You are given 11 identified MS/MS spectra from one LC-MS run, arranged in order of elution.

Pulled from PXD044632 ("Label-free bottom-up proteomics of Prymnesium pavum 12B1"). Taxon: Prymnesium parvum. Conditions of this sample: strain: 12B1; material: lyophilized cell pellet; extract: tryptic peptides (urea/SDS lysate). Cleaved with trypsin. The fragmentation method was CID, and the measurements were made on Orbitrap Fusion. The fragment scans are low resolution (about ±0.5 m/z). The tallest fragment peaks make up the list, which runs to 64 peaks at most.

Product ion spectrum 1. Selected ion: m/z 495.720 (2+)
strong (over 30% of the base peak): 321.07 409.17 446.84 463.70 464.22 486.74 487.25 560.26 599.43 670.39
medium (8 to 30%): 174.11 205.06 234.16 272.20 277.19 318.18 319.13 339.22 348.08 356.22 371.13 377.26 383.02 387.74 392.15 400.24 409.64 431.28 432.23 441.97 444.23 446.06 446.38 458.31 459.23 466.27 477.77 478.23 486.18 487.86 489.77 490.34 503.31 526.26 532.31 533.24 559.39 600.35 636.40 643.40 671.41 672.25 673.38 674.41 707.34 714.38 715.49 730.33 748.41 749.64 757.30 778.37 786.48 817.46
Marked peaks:
m/z 174.11: b1
m/z 234.16: y2
m/z 321.07: b2
m/z 371.13: y3
m/z 392.15: b3
m/z 409.17: y7^2+
m/z 486.18: y4
m/z 486.74: precursor-H2O^2+
m/z 599.43: y5
m/z 600.35: y5 iso1
m/z 670.39: y6
m/z 671.41: y6 iso1
m/z 757.30: b6
m/z 817.46: y7
First choice: (+42.01)-MM(+15.99)ALDHSK
Est. probability: 98%
Molecular formula: C40H67N11O14S2
Order not shown by the fragments: S7-K8

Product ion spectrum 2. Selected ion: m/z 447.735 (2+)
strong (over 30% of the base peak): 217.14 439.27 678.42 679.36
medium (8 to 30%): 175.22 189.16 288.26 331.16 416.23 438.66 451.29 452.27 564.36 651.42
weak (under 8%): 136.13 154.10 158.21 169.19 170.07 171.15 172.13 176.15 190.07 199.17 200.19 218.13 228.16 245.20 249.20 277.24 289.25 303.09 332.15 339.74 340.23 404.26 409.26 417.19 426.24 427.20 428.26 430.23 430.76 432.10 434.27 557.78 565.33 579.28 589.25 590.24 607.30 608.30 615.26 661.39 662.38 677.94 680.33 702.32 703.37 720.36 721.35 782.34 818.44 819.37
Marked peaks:
m/z 175.22: y1
m/z 189.16: a2
m/z 199.17: b2-H2O
m/z 217.14: b2
m/z 288.26: y2
m/z 331.16: b3
m/z 339.74: y5^2+
m/z 416.23: a4
m/z 426.24: b4-H2O
m/z 427.20: b4-NH3
m/z 428.26: b4-NH3 iso1
m/z 434.27: y3-NH3
m/z 438.66: precursor-H2O^2+
m/z 451.29: y3
m/z 564.36: y4
m/z 565.33: y4 iso1
m/z 590.24: b5-NH3
m/z 607.30: b5
m/z 608.30: b5 iso1
m/z 661.39: y5-NH3
m/z 662.38: y5-NH3 iso1
m/z 678.42: y5
m/z 679.36: y5 iso1
m/z 703.37: b6-NH3
m/z 720.36: b6
m/z 721.35: b6 iso1
First choice: SENLYLR
Est. probability: 99%
Molecular formula: C39H63N11O13
Order not shown by the fragments: S1-E2

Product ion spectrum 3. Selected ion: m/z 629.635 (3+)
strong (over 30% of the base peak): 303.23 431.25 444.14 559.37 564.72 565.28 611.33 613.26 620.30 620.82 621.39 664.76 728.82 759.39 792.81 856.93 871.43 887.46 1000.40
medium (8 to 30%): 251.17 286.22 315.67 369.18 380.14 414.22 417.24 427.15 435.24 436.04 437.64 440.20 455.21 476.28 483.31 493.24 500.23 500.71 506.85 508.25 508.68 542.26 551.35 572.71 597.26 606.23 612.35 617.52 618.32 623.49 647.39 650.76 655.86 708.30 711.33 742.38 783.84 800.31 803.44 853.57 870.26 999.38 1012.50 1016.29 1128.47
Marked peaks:
m/z 251.17: b2
m/z 303.23: y2
m/z 315.67: y5^2+
m/z 380.14: b3
m/z 414.22: y3-NH3
m/z 431.25: y3
m/z 444.14: y7^2+
m/z 493.24: b4
m/z 500.71: b8^2+
m/z 508.68: y8^2+
m/z 542.26: y4-NH3
m/z 559.37: y4
m/z 564.72: b9^2+
m/z 620.30: b10-H2O^2+
m/z 655.86: b11-H2O^2+
m/z 664.76: b11^2+
m/z 708.30: b6
m/z 728.82: b12^2+
m/z 742.38: y6-NH3
m/z 759.39: y6
m/z 783.84: b13-H2O^2+
m/z 792.81: b13^2+
m/z 856.93: b14^2+
m/z 871.43: b7
m/z 887.46: y7 or y14^2+
m/z 1000.40: b8
m/z 1128.47: b9
First choice: LHELQSYEQEAQQQR
Est. probability: 99%
Molecular formula: C79H123N25O29
Order not shown by the fragments: L1-H2, Q5-S6

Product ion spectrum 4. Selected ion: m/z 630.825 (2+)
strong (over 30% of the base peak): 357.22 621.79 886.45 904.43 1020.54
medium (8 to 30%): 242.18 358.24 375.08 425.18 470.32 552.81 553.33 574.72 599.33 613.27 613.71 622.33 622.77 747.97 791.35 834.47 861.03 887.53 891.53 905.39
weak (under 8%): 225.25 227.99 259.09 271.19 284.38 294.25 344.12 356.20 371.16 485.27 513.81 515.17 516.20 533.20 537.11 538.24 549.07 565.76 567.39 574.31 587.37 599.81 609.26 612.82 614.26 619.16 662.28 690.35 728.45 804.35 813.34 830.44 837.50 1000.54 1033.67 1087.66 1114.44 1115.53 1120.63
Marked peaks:
m/z 227.99: b3
m/z 242.18: y2-H2O
m/z 357.22: y3
m/z 358.24: y3 iso1
m/z 375.08: b4
m/z 470.32: y4
m/z 515.17: b6-H2O
m/z 533.20: b6
m/z 552.81: y10^2+
m/z 599.33: y5
m/z 621.79: precursor-H2O^2+
m/z 662.28: b7
m/z 728.45: y6
m/z 791.35: b8
m/z 886.45: y8
m/z 887.53: y8 iso1
m/z 904.43: b9
m/z 905.39: b9 iso1
m/z 1114.44: b11
m/z 1115.53: b11 iso1
First choice: GVAM(+15.99)GTEEIPIK
Est. probability: 99%
Molecular formula: C54H93N13O19S
Order not shown by the fragments: G1-V2, G5-T6, P10-I11

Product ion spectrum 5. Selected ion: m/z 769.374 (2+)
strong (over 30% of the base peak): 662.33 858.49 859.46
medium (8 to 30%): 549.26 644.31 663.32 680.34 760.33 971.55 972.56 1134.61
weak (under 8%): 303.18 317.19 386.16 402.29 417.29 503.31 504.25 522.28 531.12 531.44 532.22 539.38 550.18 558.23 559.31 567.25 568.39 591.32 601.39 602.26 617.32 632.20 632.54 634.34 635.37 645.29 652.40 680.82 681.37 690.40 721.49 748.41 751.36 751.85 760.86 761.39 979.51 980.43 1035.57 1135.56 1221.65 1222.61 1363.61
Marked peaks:
m/z 303.18: y2
m/z 386.16: b5-H2O
m/z 402.29: y3
m/z 503.31: y4
m/z 549.26: b6-H2O
m/z 550.18: b6-H2O iso1
m/z 567.25: b6
m/z 568.39: b6 iso1
m/z 652.40: a7
m/z 680.34: b7
m/z 760.33: precursor-H2O^2+
m/z 858.49: y7
m/z 859.46: y7 iso1
m/z 971.55: y8
m/z 972.56: y8 iso1
m/z 1134.61: y9
m/z 1135.56: y9 iso1
m/z 1221.65: y10
m/z 1222.61: y10 iso1
First choice: ASGTSYLPEETVQR
Est. probability: 99%
Molecular formula: C65H104N18O25
Order not shown by the fragments: A1-T4, P8-E10, Q13-R14

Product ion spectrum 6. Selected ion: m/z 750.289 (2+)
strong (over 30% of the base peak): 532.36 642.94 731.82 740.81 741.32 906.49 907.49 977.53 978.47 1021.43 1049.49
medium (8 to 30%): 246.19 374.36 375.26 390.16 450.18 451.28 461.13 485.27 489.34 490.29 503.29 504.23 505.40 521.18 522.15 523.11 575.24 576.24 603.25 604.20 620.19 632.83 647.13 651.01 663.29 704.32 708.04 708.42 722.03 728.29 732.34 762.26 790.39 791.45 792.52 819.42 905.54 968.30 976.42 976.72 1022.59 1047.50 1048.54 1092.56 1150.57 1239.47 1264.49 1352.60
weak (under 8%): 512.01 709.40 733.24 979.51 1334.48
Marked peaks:
m/z 390.16: b3-H2O
m/z 451.28: a4
m/z 532.36: y4
m/z 663.29: b6-H2O
m/z 740.81: precursor-H2O^2+
m/z 762.26: y6
m/z 819.42: y7
m/z 906.49: y8
m/z 907.49: y8 iso1
m/z 968.30: b9
m/z 1021.43: y9
m/z 1022.59: y9 iso1
m/z 1047.50: b10-H2O
m/z 1092.56: y10
m/z 1239.47: y11
m/z 1352.60: y12-H2O
First choice: EMFADSGDDPEMR
Est. probability: 99%
Molecular formula: C60H90N16O25S2
Order not shown by the fragments: E1-M2, P10-R13

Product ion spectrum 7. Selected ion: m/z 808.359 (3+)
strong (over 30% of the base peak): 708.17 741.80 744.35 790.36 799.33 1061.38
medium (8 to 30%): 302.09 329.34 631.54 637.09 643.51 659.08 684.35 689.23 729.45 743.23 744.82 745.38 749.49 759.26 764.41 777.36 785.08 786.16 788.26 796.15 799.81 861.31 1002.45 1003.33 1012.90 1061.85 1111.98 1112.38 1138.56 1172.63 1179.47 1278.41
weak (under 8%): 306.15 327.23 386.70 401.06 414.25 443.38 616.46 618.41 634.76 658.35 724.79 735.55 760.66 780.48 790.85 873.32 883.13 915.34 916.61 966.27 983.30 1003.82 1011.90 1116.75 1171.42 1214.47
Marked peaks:
m/z 302.09: b3
m/z 329.34: y3
m/z 658.35: y13-H2O^2+
m/z 684.35: b7-H2O
m/z 689.23: y7
m/z 708.17: y21^3+
m/z 741.80: y22^3+
m/z 788.26: y16^2+
m/z 861.31: y17^2+
m/z 1012.90: y20^2+
m/z 1061.38: y21^2+
m/z 1111.98: y22^2+
First choice: SITPTSDFPSGASAHYDSSADGPR
Est. probability: 90%
Molecular formula: C102H151N29O40
Order not shown by the fragments: S1-I2, T5-D7, P9-D17, S18-D21, G22-R24

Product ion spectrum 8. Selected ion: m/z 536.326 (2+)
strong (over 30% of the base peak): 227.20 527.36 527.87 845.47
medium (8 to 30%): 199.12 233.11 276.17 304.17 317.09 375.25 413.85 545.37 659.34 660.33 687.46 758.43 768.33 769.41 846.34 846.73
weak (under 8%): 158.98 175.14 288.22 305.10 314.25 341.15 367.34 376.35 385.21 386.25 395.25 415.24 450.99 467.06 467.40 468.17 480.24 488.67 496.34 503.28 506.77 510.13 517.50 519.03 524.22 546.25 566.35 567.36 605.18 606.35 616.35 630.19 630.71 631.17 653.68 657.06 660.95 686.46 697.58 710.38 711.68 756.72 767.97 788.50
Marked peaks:
m/z 175.14: y1
m/z 199.12: a2
m/z 227.20: b2
m/z 288.22: y2
m/z 314.25: b3
m/z 375.25: y3
m/z 376.35: y3 iso1
m/z 385.21: a4
m/z 395.25: b4-H2O
m/z 545.37: y5
m/z 546.25: y5 iso1
m/z 566.35: b6-H2O
m/z 659.34: y6
m/z 660.33: y6 iso1
m/z 697.58: b7
m/z 758.43: y7
m/z 845.47: y8
m/z 846.34: y8 iso1
First choice: ILSVNGISLR
Est. probability: 99%
Molecular formula: C47H86N14O14
Order not shown by the fragments: G6-I7

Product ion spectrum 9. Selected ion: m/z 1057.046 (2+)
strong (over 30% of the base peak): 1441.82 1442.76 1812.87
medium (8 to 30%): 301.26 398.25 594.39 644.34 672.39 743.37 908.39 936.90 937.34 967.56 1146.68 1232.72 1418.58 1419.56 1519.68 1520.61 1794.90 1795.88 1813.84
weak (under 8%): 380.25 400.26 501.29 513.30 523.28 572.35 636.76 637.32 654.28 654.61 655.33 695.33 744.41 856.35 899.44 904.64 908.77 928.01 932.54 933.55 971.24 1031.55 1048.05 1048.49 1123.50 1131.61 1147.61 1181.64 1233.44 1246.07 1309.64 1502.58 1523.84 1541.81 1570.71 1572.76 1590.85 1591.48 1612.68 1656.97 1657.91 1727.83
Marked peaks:
m/z 301.26: y3
m/z 400.26: y4
m/z 501.29: y5
m/z 572.35: y6
m/z 644.34: a7
m/z 654.28: b7-H2O
m/z 672.39: b7
m/z 932.54: y9
m/z 933.55: y9 iso1
m/z 967.56: b10
m/z 1031.55: y10
m/z 1048.05: precursor-H2O^2+
m/z 1146.68: y11
m/z 1147.61: y11 iso1
m/z 1181.64: b12
m/z 1309.64: b13
m/z 1441.82: y14
m/z 1442.76: y14 iso1
m/z 1523.84: b15-H2O
m/z 1541.81: b15
m/z 1656.97: y16
m/z 1657.91: y16 iso1
m/z 1727.83: y17
m/z 1794.90: b18-H2O
m/z 1795.88: b18-NH3
m/z 1812.87: b18
m/z 1813.84: b18 iso1
First choice: GQSLASQPVVDVQTMATVPGK
Est. probability: 99%
Molecular formula: C90H153N25O31S
Order not shown by the fragments: G1-L4, S6-Q7, P8-V10, T14-M15, P19-K21

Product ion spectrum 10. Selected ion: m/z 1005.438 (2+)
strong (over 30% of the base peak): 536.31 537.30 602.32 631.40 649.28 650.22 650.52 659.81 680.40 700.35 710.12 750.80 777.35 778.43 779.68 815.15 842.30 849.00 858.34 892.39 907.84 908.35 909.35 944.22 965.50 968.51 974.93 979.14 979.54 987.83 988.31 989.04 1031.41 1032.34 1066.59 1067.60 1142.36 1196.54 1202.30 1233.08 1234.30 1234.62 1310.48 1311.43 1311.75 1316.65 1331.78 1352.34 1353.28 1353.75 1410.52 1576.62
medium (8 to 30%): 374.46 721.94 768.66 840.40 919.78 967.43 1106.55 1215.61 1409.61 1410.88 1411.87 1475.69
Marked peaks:
m/z 536.31: y4
m/z 649.28: y5
m/z 700.35: b7
m/z 777.35: y6
m/z 815.15: b8
m/z 908.35: y7
m/z 909.35: y7 iso1
m/z 944.22: b9
m/z 979.54: y8
m/z 1031.41: b10
m/z 1032.34: b10 iso1
m/z 1066.59: y9
m/z 1215.61: b12-H2O
m/z 1310.48: y11
m/z 1409.61: y12
First choice: DAEEGVVDESAMQLTMER
Est. probability: 99%
Molecular formula: C80H132N22O34S2
Order not shown by the fragments: D1-V6, T15-R18

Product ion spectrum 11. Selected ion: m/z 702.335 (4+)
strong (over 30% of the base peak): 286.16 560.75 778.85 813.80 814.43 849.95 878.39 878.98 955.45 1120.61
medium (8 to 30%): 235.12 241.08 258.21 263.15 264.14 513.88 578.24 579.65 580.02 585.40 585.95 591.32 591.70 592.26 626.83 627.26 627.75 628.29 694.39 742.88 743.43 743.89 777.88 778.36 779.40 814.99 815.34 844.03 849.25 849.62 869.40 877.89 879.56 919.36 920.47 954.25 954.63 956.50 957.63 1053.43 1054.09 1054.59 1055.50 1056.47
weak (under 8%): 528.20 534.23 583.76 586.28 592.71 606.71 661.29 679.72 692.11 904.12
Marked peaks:
m/z 235.12: a2
m/z 263.15: b2
m/z 591.32: y5
m/z 606.71: y11^2+
m/z 626.83: b11^2+
m/z 778.36: y15^2+
m/z 813.80: y16^2+
m/z 877.89: y17^2+ or b17^2+
m/z 954.63: b8
m/z 1053.43: y9 or b9
First choice: VYLDKGDYVQAASNAASELYGYGHSK
Est. probability: 90%
Molecular formula: C125H184N32O42
Order not shown by the fragments: V1-Y2, L3-Y8, V9-Q10, A12-A15, A16-G21, Y22-K26